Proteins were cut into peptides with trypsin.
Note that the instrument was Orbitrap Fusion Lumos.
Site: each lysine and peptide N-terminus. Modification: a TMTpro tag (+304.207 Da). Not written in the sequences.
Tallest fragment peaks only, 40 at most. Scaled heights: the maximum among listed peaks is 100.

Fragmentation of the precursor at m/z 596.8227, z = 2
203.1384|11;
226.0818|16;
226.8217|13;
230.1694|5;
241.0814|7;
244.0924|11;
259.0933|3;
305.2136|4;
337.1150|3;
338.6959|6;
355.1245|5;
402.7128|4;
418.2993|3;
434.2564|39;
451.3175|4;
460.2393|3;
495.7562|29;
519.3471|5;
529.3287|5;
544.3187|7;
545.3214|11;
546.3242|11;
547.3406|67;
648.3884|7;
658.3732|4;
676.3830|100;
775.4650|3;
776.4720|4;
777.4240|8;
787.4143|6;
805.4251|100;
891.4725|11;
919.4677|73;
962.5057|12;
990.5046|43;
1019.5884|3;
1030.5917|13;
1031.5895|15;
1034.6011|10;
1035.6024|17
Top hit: ELEENAIA (very strong)
Modifications: only the fixed ones
Calculated monoisotopic mass: 1191.6308 Da
Matched intensity: 75%
Bonds covered: 6 of 7
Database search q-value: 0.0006
Explained peaks:
m/z 203.1384: y2
m/z 434.2564: b1
m/z 547.3406: b2
m/z 676.3830: b3
m/z 805.4251: b4
m/z 919.4677: b5
m/z 990.5046: b6
m/z 529.3287: b2-H2O
m/z 658.3732: b3-H2O
m/z 787.4143: b4-H2O
m/z 519.3471: a2
m/z 648.3884: a3
m/z 891.4725: a5
m/z 962.5057: a6
m/z 226.0818: int EN-H2O
m/z 241.0814: int EE-H2O
m/z 244.0924: int EN
m/z 259.0933: int EE
m/z 305.2136: cleaved tag